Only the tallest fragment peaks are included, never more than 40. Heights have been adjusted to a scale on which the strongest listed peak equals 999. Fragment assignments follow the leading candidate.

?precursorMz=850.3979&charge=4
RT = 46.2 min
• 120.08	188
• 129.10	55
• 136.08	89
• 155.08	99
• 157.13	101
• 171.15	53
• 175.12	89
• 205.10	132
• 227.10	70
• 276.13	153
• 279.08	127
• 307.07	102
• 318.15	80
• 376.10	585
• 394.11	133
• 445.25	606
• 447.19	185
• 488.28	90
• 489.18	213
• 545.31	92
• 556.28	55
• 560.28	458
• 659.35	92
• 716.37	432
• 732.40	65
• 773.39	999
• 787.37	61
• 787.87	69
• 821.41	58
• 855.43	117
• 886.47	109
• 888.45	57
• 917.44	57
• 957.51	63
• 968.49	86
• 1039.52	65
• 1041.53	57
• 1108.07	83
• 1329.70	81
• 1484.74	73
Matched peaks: [(175.12, "y1+"), (445.25, "y4+"), (560.28, "y5+"), (659.35, "y6+"), (716.37, "y7+"), (773.39, "y8+"), (886.47, "y9+"), (957.51, "y10+"), (1108.07, "y23++"), (855.43, "y26+++"), (155.08, "PG internal"), (227.10, "EP internal"), (318.15, "PGY internal"), (447.19, "PGYE internal"), (120.08, "imm F"), (136.08, "imm Y")]
Best match: C[Carbamidomethyl]FSIDN[Deamidated]PGYEPEVVAVHPGGDTVAIGGVDGNVR
Match probability: 75%
Competing matches: C[Carbamidomethyl]FSIDNPGYEPEVVAVHPGGDTVAIGGVDGNVR at M+1, probability 15%
Either deamidation, or the instrument picked a heavier isotope.
Taxon: Homo sapiens
Measured neutral mass: 3397.562 Da

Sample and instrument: The sample was taken from Homo sapiens. The proteins underwent trypsin digestion. Ion dissociation was performed by HCD.